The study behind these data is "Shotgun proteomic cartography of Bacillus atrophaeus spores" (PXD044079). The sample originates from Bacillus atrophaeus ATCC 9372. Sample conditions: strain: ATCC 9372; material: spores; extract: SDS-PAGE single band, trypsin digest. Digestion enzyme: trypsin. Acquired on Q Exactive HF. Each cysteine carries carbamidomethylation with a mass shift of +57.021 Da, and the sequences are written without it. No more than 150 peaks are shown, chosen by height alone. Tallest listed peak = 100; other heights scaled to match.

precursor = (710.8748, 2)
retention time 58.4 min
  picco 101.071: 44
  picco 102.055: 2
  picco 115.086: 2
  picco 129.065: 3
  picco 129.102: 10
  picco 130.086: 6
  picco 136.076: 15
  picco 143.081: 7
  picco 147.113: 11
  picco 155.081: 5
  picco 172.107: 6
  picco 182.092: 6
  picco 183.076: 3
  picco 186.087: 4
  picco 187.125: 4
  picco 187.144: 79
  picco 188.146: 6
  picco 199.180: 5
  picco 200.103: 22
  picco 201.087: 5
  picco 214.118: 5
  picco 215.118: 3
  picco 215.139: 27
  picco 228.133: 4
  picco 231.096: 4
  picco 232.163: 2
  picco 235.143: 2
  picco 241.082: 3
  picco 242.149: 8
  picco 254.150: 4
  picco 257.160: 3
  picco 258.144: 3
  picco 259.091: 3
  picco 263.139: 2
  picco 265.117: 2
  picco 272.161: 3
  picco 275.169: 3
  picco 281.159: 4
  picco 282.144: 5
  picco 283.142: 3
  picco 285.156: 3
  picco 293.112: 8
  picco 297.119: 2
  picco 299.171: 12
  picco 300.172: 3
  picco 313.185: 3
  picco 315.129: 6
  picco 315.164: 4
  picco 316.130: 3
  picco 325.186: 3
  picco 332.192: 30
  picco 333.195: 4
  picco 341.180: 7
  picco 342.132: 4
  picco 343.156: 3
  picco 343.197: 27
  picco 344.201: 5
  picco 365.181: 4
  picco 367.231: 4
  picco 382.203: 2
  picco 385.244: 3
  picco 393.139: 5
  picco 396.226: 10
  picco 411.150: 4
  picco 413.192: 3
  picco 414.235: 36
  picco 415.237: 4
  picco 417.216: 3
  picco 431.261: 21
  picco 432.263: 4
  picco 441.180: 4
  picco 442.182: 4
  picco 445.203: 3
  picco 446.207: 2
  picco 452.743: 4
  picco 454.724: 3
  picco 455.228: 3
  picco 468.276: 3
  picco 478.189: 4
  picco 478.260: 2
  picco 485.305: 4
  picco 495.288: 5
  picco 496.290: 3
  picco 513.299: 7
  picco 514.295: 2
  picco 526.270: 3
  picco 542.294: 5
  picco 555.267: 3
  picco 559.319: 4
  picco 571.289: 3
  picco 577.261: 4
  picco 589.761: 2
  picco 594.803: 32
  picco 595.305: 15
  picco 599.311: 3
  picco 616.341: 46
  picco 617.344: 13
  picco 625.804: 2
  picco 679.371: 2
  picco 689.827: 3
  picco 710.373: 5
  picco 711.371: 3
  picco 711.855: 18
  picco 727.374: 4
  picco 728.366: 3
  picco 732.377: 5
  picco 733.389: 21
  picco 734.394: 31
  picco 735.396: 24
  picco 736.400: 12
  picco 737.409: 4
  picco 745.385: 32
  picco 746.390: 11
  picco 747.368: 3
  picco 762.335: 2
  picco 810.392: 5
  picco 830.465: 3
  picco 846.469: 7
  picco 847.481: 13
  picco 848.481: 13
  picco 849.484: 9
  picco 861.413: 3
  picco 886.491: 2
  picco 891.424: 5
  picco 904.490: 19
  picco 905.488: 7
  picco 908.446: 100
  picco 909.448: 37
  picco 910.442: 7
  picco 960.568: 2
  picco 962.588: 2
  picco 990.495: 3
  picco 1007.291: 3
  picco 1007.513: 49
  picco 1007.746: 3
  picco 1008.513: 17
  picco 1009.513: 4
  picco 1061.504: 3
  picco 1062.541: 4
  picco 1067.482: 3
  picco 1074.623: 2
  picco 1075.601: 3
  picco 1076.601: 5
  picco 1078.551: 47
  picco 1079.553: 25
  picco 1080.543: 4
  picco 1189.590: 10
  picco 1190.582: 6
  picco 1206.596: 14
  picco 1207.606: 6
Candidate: TLQAVYEGQVGQK
Conf.: 0.99
Other candidates: none found
Modified residues: none; Calculated mass: 1419.7358 Da; Cleavages seen: 11 of 12; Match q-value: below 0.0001; Observed mass: 1419.735 Da; Order not shown by the fragments: T1-L2
Labelled peaks: 101.071 is imm. Q | 102.055 is imm. E | 129.102 is y1-H2O | 130.086 is y1-NH3 | 136.076 is imm. Y | 147.113 is y1 | 172.107 is int. QA-CO | 186.087 is int. GQ | 187.144 is a2 | 188.146 is a2 M+1 | 200.103 is int. QA | 215.139 is b2 | 228.133 is int. QV | 235.143 is int. VY-CO | 242.149 is int. LQ | 257.160 is y2-H2O | 258.144 is y2-NH3 | 263.139 is int. VY | 265.117 is int. YE-CO | 275.169 is y2 | 285.156 is int. GQV | 293.112 is int. YE | 297.119 is int. EGQ-H2O | 299.171 is int. QAV | 300.172 is int. QAV M+1 | 313.185 is int. LQA | 315.129 is int. EGQ | 315.164 is y3-NH3 | 316.130 is int. EGQ M+1 | 325.186 is b3-H2O | 332.192 is y3 | 333.195 is y3 M+1 | 343.197 is b3 | 344.201 is b3 M+1 | 396.226 is b4-H2O | 414.235 is b4 | 415.237 is b4 M+1 | 431.261 is y4 | 432.263 is y4 M+1 | 454.724 is y8 2+ | 455.228 is y8 2+ M+1 | 478.189 is int. YEGQ | 485.305 is a5 | 495.288 is b5-H2O | 496.290 is b5-H2O M+1 | 513.299 is b5 | 542.294 is y5-NH3 | 559.319 is y5 | 594.803 is y11-H2O 2+ | 595.305 is y11-H2O 2+ M+1 | 599.311 is y6-NH3 | 616.341 is y6 | 617.344 is y6 M+1 | 727.374 is y7-H2O | 745.385 is y7 | 746.390 is y7 M+1 | 891.424 is y8-NH3 | 908.446 is y8 | 909.448 is y8 M+1 | 990.495 is b9 | 1007.513 is y9 | 1008.513 is y9 M+1 | 1009.513 is y9 M+2 | 1078.551 is y10 | 1079.553 is y10 M+1 | 1189.590 is y11-NH3